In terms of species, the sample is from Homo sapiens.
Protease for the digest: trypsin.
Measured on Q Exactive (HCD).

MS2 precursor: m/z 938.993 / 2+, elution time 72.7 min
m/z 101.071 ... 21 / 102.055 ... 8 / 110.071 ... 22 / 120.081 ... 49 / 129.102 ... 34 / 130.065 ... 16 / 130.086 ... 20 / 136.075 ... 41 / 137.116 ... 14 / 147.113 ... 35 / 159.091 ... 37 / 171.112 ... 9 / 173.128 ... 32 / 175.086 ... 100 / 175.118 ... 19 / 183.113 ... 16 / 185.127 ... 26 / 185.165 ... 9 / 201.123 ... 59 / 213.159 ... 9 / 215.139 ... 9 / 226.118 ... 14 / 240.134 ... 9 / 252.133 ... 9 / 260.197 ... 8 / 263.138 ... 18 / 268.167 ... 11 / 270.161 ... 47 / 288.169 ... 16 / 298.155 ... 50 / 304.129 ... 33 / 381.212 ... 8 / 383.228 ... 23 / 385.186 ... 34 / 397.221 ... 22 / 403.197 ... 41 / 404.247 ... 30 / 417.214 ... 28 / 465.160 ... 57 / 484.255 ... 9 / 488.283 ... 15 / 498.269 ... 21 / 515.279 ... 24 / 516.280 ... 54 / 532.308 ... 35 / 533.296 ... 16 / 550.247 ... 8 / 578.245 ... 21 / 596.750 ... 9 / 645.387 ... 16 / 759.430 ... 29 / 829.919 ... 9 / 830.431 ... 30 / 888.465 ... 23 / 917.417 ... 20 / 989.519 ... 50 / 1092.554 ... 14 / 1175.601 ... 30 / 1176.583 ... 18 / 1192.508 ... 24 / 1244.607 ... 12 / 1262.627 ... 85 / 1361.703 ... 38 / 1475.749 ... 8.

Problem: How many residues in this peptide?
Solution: 16 residues in total.

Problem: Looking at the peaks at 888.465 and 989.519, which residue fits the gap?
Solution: That is a gap of 101.054, so it matches threonine (T) (residue mass 101.048).

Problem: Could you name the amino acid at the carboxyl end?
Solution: Lysine (K)

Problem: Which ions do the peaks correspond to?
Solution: [(101.071, "immonium Q"), (102.055, "immonium E"), (129.102, "y1-H2O+"), (130.086, "y1-NH3+"), (147.113, "y1+"), (159.091, "immonium W"), (173.128, "a2+"), (183.113, "b2-H2O+"), (185.165, "int. LV-CO"), (201.123, "b2+"), (213.159, "int. LV"), (260.197, "y2+"), (304.129, "int. TW[Oxidation]"), (385.186, "b3-H2O+"), (403.197, "b3+"), (404.247, "y4+"), (417.214, "int. TW[Oxidation]L"), (488.283, "a4+"), (498.269, "b4-H2O+"), (515.279, "y5-NH3+"), (516.280, "b4+"), (532.308, "y5+"), (645.387, "y6+"), (759.430, "y7+"), (829.919, "y14-H2O++"), (830.431, "y14-NH3++"), (888.465, "b7+"), (989.519, "b8+"), (1175.601, "y10+"), (1262.627, "y11+"), (1361.703, "y12+")]

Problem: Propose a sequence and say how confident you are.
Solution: VTW[Oxidation]LVSWTENIQGSIK (confidence 0.90)

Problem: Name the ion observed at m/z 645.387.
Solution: That peak, m/z 645.387, is y6+: the last 6 residues (IQGSIK), charge 1+.